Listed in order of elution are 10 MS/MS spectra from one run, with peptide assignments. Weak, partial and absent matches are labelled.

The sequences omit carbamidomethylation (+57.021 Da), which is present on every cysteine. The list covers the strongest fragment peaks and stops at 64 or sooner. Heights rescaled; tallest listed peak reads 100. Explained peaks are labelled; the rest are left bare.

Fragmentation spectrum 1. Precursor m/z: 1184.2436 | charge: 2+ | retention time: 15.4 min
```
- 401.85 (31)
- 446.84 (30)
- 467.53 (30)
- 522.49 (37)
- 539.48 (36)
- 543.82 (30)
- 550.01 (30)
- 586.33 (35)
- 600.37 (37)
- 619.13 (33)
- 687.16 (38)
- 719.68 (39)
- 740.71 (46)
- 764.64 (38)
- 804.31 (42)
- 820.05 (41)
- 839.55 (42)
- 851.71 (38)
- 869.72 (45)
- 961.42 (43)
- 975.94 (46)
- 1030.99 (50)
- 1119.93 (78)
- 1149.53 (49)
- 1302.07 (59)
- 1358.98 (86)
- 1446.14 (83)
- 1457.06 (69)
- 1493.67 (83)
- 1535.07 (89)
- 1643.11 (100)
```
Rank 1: no peptide assigned

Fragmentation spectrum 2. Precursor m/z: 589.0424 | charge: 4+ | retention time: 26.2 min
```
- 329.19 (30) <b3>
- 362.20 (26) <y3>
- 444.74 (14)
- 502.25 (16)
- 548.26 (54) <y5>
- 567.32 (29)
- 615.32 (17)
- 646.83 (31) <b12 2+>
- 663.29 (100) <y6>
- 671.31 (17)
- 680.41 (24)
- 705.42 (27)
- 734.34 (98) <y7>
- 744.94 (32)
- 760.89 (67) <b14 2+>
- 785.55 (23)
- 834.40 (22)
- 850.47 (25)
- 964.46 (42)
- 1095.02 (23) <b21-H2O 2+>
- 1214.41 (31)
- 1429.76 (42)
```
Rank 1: TQVVAGTM[+15.9949]HHLTVEVADGETNK
Confidence: probable, 90%
PTMs: oxidation on M8
Theoretical neutral mass: 2352.1380 Da
Backbone bonds with an ion: 7 of 21

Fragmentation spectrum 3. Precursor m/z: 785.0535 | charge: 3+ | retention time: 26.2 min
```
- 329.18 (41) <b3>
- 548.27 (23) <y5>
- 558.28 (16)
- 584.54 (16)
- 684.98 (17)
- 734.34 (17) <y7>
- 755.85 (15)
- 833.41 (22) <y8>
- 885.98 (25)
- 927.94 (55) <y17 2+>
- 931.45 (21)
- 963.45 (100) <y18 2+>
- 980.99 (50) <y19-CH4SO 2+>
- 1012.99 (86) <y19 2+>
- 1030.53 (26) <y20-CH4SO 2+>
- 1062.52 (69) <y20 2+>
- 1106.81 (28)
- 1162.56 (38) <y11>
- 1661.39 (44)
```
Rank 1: TQVVAGTM[+15.9949]HHLTVEVADGETNK
Confidence: probable, 90%
PTMs: oxidation on M8
Theoretical neutral mass: 2352.1380 Da
Backbone bonds with an ion: 8 of 21

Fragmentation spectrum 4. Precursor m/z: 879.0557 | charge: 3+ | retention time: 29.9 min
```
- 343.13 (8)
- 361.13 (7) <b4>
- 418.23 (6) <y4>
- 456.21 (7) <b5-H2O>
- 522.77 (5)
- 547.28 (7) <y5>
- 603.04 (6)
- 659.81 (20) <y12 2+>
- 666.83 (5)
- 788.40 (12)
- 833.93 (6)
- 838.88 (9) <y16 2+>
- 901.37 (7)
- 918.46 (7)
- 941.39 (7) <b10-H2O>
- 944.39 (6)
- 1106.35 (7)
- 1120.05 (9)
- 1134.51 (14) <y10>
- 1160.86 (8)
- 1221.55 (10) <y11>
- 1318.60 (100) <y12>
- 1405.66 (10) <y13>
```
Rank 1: SADSINADANPSSSPSSEEEIEAEAK
Confidence: probable, 90%
PTMs: none
Theoretical neutral mass: 2634.1417 Da
Backbone bonds with an ion: 8 of 25
Protein match: Ferredoxin-thioredoxin reductase subunit A1, chloroplastic (FTRA1, Q9FHL4)

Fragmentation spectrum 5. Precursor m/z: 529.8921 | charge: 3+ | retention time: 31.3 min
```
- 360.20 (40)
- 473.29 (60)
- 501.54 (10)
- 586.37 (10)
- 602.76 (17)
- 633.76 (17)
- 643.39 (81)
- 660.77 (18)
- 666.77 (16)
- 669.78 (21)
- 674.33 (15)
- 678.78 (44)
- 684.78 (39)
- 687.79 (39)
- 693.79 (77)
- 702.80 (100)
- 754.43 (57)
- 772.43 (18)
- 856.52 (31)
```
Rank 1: no peptide assigned

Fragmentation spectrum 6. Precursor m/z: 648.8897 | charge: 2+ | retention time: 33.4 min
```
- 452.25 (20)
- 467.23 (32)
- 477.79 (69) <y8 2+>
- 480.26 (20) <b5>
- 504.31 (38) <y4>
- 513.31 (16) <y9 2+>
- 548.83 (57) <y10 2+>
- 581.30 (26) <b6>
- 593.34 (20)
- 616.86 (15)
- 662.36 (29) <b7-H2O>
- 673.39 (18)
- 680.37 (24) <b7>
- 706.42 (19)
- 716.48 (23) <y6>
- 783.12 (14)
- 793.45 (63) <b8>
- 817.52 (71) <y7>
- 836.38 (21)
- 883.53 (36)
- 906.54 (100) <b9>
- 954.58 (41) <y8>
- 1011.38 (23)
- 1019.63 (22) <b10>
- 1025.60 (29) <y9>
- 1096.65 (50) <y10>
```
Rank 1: SIAAHTVILLMK
Confidence: confident, 99%
PTMs: none
Theoretical neutral mass: 1295.7635 Da
Backbone bonds with an ion: 9 of 11

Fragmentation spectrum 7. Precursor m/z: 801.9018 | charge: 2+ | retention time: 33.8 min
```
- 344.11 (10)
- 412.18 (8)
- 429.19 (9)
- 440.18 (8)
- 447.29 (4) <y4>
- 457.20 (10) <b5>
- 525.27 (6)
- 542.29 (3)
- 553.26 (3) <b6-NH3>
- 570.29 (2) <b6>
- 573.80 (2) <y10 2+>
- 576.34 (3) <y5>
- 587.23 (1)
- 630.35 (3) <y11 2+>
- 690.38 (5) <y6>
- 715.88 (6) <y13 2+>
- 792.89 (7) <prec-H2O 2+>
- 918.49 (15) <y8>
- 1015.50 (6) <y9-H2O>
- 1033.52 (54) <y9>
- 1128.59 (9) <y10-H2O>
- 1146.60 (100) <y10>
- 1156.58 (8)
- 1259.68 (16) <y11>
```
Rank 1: GDGNILDDLNEATKK
Confidence: confident, 99%
PTMs: none
Theoretical neutral mass: 1601.7897 Da
Backbone bonds with an ion: 8 of 14

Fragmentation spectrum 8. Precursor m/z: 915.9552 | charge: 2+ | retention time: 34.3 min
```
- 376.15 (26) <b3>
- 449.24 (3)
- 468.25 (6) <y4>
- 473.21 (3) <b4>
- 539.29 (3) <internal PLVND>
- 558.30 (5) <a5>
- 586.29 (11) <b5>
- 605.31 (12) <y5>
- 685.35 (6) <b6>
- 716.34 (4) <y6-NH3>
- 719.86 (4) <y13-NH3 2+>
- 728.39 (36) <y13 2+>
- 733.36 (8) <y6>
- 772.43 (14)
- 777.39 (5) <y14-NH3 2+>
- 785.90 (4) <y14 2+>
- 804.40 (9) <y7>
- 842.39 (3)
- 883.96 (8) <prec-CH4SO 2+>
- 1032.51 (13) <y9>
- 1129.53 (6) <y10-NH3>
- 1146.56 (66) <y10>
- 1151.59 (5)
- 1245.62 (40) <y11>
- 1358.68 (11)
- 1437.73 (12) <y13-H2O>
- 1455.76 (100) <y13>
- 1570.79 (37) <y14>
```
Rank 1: M[+15.9949]IDPLVNDLAQHYTGK
Confidence: confident, 99%
PTMs: oxidation on M1
Theoretical neutral mass: 1829.8982 Da
Backbone bonds with an ion: 10 of 15

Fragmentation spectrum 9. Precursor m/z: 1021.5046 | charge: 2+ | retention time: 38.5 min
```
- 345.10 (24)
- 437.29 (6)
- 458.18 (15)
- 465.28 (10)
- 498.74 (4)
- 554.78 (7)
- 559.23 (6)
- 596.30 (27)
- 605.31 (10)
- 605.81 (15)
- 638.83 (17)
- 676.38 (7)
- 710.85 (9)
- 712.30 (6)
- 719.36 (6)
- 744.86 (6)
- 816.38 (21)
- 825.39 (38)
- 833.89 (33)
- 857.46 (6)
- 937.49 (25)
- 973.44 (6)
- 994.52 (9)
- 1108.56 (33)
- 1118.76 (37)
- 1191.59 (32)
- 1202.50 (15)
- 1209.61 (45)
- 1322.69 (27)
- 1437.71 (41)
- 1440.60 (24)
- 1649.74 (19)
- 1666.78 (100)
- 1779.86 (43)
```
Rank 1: not identified

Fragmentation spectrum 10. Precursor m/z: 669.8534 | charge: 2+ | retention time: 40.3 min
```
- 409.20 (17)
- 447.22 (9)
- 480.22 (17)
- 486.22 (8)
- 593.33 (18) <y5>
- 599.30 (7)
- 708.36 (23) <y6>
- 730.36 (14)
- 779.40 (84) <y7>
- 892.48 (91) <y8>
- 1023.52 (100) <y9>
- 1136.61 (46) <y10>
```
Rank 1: TTIMLADLADFK
Confidence: confident, 99%
PTMs: none
Theoretical neutral mass: 1337.6901 Da
Backbone bonds with an ion: 6 of 11

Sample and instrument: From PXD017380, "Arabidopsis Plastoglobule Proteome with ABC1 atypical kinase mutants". The sample was sourced from Arabidopsis thaliana. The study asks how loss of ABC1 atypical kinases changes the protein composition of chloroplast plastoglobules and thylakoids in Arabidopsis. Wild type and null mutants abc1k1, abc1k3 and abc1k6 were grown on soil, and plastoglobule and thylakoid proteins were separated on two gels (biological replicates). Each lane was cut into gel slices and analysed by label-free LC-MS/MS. Sample conditions: strain: Col-0; time: 2.5 weeks growth; medium: soil, 16 hour photoperiod. Proteins were cut into peptides with trypsin. Instrument of acquisition: Q Exactive.